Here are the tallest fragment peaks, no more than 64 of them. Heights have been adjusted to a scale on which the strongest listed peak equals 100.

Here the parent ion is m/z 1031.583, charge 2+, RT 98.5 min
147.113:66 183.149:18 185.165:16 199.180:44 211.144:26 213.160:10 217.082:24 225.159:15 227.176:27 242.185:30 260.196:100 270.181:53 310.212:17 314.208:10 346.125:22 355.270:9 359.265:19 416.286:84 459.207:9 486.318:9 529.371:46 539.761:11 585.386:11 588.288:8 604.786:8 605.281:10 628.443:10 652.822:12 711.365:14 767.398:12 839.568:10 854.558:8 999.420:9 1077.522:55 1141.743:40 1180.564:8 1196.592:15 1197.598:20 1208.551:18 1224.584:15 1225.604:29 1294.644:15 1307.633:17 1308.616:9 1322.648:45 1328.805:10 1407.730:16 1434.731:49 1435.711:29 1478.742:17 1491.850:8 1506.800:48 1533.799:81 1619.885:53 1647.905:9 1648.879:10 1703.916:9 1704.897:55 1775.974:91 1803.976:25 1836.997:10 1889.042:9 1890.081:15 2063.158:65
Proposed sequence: LLSEEYADRFPLVIGVLK
P(correct): 99%
Not ruled out: none
Mods: none; Chemical formula: C97H156N22O27; Calculated mass: 2061.1510 Da; Intensity explained: 55%; Protein match: Hypoxanthine phosphoribosyltransferase (hpt, A0A0B6AB37); Protein positions: 25-42; Order not fixed by the main ion series: E4-D8, P11-L12
Explained peaks:
  147.11 y1
  260.20 y2
  359.27 y3
  416.29 y4
  529.37 y5
  628.44 y6
  1141.74 y10
  227.18 b2
  314.21 b3
  1077.52 b9
  1224.58 b10
  1434.73 b12
  1533.80 b13
  767.40 b13^2
  1703.92 b15
  242.19 y2-18
  199.18 a2
  1196.59 a10
  183.15 internal-PL-28
  185.17 internal-LV-28
  211.14 internal-PL
  213.16 internal-LV
  217.08 internal-SE
  270.18 internal-VIG
  310.21 internal-PLV
  346.13 internal-SEE
  459.21 internal-LSEE
  1197.60 a10 isotope

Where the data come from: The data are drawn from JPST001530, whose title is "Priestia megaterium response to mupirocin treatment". The biological material was derived from Priestia megaterium NBRC 15308 = ATCC 14581. Sample details: strain: NBRC 15308 (ATCC 14581). The proteins were cleaved with trypsin. Instrument used: Q Exactive.